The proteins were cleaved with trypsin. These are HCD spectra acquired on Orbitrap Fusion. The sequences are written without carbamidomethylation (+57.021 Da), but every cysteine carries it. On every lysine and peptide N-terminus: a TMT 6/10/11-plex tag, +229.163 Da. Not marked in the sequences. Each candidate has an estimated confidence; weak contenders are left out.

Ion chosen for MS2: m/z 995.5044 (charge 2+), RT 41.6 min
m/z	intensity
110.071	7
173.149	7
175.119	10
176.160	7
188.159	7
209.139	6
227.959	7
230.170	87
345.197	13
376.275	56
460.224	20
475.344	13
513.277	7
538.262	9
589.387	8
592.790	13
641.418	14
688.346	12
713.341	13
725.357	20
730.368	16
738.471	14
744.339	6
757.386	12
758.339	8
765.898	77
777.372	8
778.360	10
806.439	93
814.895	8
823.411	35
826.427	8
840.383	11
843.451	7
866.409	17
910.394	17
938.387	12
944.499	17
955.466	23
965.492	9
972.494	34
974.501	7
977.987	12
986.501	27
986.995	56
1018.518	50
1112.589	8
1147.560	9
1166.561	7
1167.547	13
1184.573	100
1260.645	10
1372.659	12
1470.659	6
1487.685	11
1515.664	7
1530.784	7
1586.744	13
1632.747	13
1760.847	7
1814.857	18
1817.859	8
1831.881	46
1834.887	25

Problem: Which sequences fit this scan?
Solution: DDNRLEPDGCNVK (secure, 99%)

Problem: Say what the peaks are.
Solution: 1184.573 b8 | 806.439 y5 | 230.170 intact tag | 765.898 y11++ | 986.995 precursor-NH3++ | 376.275 y1 | 1018.518 y7 | 823.411 y12++ | 972.494 b6 | 986.501 precursor-H2O++ | 955.466 b6-NH3 | 460.224 b2 | 944.499 a6 | 730.368 b4 | 475.344 y2 | 713.341 b4-NH3 | 345.197 b1 | 1167.547 b8-NH3 | 592.790 b8++ | 757.386 y11-NH3++ | 1260.645 y9 | 1147.560 y8 | 758.339 b11++ | 826.427 b5-NH3 | 814.895 y12-NH3++ | 589.387 y3 | 1530.784 y11 | 513.277 internal-NRLE | 1515.664 b11 | 843.451 b5 | 1166.561 b8-H2O

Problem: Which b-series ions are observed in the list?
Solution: b1, b2, b4, b5, b6, b8 and b11.

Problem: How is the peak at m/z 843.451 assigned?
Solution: The peak at m/z 843.451 is assigned to b5, which represents the first 5 residues (DDNRL), charge 1+.

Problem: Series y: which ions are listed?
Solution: y1, y2, y3, y5, y7, y8, y9, y11 and y12.